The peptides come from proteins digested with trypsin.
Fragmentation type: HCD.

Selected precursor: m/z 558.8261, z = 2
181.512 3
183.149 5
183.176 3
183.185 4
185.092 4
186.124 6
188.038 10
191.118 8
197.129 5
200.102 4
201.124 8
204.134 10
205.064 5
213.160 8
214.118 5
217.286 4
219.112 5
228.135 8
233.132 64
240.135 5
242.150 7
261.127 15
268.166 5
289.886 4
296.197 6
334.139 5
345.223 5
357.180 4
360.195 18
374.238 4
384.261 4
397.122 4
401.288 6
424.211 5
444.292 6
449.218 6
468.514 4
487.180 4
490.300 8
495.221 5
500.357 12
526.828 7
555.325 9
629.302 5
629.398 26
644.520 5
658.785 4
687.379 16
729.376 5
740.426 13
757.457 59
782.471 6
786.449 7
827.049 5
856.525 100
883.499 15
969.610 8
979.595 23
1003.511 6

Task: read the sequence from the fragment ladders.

Precursor m/z = 558.8261, charge = 2+, neutral mass = 1115.638 Da.

y ions, from the C-terminus, starting at water plus a proton (19.018):
y ion 401.288: +382.270 = a gap that this step does not resolve
y ion 500.357: +99.069 = V
y ion 629.398: +129.041 = E
y ion 757.457: +128.059 = Q
y ion 856.525: +99.068 = V
y ion 969.610: +113.085 = L/I
End of the y ladder to MH+: 147.03 = M(+15.99)

The b series goes from the N-terminus, and its starting value is a proton (1.007):
b2 261.127: +260.120 = a gap that fits L/I + M(+15.99), or P + Y (order open)
b3 360.195: +99.068 = V

So far the sequence reads M[Oxidation]LVQEV[382.270], with masses in place of the unread parts. L is written for L/I.

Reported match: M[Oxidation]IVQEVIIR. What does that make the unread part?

- IIR: calculated 382.269, observed 382.270
Peptide mass: 1115.637 Da (calculated).

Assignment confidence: 99%
Annotation: 197.129 = b2-CH4SO+, 213.160 = internal-IV, 228.135 = internal-VQ, 233.132 = a2+, 261.127 = b2+, 296.197 = b3-CH4SO+, 357.180 = internal-VQE, 360.195 = b3+, 384.261 = y3-NH3+, 401.288 = y3+, 500.357 = y4+, 526.828 = p-CH4SO++, 629.398 = y5+, 740.426 = y6-NH3+, 757.457 = y6+, 856.525 = y7+, 969.610 = y8+